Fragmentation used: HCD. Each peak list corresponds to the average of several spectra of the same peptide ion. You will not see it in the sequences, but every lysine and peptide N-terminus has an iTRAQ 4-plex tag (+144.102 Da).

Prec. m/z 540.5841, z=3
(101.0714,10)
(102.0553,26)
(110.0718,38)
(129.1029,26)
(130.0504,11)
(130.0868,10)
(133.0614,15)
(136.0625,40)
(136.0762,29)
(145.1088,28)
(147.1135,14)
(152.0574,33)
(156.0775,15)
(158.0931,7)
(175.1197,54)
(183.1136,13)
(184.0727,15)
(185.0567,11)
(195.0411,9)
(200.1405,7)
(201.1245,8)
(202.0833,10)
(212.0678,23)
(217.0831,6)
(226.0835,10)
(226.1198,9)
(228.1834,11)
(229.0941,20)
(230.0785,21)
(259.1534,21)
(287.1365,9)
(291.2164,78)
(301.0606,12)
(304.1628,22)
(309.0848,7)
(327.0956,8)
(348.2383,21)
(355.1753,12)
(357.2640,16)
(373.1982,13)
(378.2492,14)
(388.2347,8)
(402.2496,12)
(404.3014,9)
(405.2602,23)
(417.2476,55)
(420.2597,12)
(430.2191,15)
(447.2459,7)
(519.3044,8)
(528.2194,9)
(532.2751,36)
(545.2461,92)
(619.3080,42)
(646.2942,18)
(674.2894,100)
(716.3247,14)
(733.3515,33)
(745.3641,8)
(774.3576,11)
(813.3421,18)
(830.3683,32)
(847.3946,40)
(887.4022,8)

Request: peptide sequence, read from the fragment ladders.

The uncharged mass of the precursor at m/z 540.5841 (3+) is 1618.730 Da.

Start at 19.018 (water plus a proton) and follow the y series from the C-terminus:
y1 175.1197: +156.1019 = R
y2 304.1628: +129.0431 = E
y3 417.2476: +113.0848 = L/I
y4 532.2751: +115.0275 = D
y5 619.3080: +87.0329 = S
y6 733.3515: +114.0435 = N
y7 847.3946: +114.0431 = N
Last y ion to MH+: 772.34 = residues left unassigned

Reading from the N-terminal end, the b series starts at a proton (1.007):
b1 259.1534: +258.1461 = N with the terminal +144.10
b2 373.1982: +114.0448 = N
b3 430.2191: +57.0209 = G
b4 545.2461: +115.0270 = D
b5 674.2894: +129.0433 = E
b7 887.4022: +213.1128 = a mass that would fit G + R, or N + V

b 674.2894 plus y 847.3946 differs from the neutral mass plus two protons by 99.06 = V

The matched sequence, NNGDEVNNSDIER, has a theoretical mass of 1618.730 Da. The masses do not tell L from I, so that choice is not read from the ladders.

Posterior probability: 0.99
Assignments:
175.1197 → y1
304.1628 → y2
417.2476 → y3
532.2751 → y4
619.3080 → y5
733.3515 → y6
847.3946 → y7
259.1534 → b1
373.1982 → b2
430.2191 → b3
545.2461 → b4
674.2894 → b5
887.4022 → b7
158.0931 → y1-17
287.1365 → y2-17
716.3247 → y6-17
830.3683 → y7-17
528.2194 → b4-17
646.2942 → a5
184.0727 → internal NS-18
202.0833 → internal NS
229.0941 → internal NN
102.0553 → imm(E)
145.1088 → tag ion